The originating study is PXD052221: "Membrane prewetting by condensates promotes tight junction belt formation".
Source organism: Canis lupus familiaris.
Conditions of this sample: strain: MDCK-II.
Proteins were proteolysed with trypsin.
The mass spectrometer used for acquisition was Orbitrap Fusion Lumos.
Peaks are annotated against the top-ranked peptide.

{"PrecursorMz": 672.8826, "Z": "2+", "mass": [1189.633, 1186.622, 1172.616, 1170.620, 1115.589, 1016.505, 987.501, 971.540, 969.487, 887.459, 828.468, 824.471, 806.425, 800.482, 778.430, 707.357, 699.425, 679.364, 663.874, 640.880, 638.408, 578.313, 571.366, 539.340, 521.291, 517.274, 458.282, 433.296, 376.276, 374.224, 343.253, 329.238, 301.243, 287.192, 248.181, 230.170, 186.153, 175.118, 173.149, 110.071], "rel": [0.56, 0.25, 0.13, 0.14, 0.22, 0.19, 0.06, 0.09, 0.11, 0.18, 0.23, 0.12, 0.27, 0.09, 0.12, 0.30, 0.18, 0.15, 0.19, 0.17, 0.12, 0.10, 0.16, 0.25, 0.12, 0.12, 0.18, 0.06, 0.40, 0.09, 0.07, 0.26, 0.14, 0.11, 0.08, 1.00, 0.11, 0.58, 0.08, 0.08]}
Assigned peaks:
ion	m/z
y1 +K[TMT6plex]	376.276
y2 +Y	539.340
y3 +V	638.408
y5 +GE	824.471
y6 +F	971.540
b1 +[TMT6plex]-G	287.192
b2 +S	374.224
b3 +F	521.291
b4 +G	578.313
b5 +E	707.357
b6 +V	806.425
b7 +Y	969.487
a5	679.364
a6	778.430
prec-H2O 2+	663.874
intact tag	230.170
Candidate peptides: {"[TMT6plex]-GSFGEVYK[TMT6plex]": "99%"}
Modifications: a TMT 6/10/11-plex tag on the N-terminus and a TMT 6/10/11-plex tag on K8 | Precursor mass error: +1.2 ppm | Matched intensity: 45% | Bond coverage: 7 of 7 | Source protein: non-specific serine/threonine protein kinase (STK25, A0A8C0PFL6) | Taxon: Canis lupus | Observed mass: 1343.751 Da | Order not fixed by the main ion series: none